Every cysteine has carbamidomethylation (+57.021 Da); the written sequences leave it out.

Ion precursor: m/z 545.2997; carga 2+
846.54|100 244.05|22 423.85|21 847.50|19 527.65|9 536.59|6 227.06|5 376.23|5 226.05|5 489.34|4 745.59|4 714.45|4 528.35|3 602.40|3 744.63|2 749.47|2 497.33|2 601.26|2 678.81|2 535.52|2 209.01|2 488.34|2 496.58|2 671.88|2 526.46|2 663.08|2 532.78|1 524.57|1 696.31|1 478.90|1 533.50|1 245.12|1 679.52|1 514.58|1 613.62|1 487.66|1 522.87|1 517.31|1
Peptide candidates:
1. DQPFLLGATK 0.99
Calculated mass: 1088.5866 Da
Mass error: -1.6 ppm
Matched intensity: 78%
Bond coverage: 5 of 9
Taxon: Mycobacterium tuberculosis
Labelled peaks: 376.23 is y4; 489.34 is y5; 602.40 is y6; 749.47 is y7; 846.54 is y8; 423.85 is y8^2; 244.05 is b2; 601.26 is b5; 714.45 is b6; 226.05 is b2-18; 227.06 is b2-17; 847.50 is y8 M+1

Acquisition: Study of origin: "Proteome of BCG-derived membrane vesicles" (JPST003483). Species: Mycobacterium tuberculosis variant bovis BCG. Experimental condition: strain: BCG; material: membrane vesicles; extract: SDS-PAGE in-gel tryptic digest. The digest was prepared with trypsin. Instrument used: LTQ Orbitrap Velos Pro. Fragments were measured at unit resolution, so match them within 0.5 m/z.